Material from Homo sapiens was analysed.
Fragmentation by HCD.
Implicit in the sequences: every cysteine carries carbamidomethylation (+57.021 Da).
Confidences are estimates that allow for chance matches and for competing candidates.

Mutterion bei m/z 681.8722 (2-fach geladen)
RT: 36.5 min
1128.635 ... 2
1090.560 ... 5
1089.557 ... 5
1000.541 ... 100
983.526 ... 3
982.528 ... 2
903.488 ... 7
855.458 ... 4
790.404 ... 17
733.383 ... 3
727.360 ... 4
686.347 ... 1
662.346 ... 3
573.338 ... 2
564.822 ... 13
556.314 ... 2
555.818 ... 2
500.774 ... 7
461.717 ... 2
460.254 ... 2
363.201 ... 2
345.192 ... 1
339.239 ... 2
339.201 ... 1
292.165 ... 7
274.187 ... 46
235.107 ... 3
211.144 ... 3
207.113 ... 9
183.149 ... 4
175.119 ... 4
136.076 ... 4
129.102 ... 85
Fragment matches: y1 = 175.119; y2 = 274.187; y6 = 662.346; y7 = 733.383; y8 = 790.404; y9 = 903.488; y10 = 1000.541; y10 2+ = 500.774; y11 = 1128.635; y11 2+ = 564.822; b2 = 235.107; b3 = 363.201; b4 = 460.254; b5 = 573.338; b11 = 1089.557; y10-H2O = 982.528; y11-H2O 2+ = 555.818; b3-H2O = 345.192; b5-NH3 = 556.314; a2 = 207.113; int PI-CO = 183.149; int PI = 211.144; int YK = 292.165; int PIGA = 339.201; int KPI = 339.239; imm Y = 136.076; y10-H2O M+1 = 983.526; b11 M+1 = 1090.560
Proposed sequence: AYKPIGASSVDVR (99%)
Modifications: none; Error: -0.3 ppm; Share of listed intensity explained: 73%; Backbone bonds with an ion: 8 of 12; From protein: Inositol hexakisphosphate kinase 2 (IP6K2, Q9UHH9); Neutral mass: 1361.730 Da; Order taken from the database: A1-Y2, S8-D11